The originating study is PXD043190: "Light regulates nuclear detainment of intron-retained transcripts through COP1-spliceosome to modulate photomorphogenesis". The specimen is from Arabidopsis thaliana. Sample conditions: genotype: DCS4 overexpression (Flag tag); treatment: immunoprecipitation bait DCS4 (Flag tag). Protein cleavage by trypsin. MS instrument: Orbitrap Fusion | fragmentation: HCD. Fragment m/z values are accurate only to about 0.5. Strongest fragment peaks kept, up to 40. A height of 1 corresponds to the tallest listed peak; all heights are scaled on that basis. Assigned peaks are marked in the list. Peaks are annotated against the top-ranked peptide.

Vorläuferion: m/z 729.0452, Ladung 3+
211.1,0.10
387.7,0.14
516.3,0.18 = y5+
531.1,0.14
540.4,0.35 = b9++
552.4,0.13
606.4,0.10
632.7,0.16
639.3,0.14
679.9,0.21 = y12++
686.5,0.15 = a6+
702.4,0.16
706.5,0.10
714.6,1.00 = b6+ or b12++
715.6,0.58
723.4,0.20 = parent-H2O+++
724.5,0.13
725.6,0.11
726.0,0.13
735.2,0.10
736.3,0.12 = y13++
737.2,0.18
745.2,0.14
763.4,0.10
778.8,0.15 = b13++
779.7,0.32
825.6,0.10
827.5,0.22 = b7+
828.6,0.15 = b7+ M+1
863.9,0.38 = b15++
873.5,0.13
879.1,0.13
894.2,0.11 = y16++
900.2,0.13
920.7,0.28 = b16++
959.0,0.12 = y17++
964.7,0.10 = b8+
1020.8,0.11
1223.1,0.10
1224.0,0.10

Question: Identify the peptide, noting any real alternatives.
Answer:
1) LRESIDLHDSFDQIGLAQK	0.99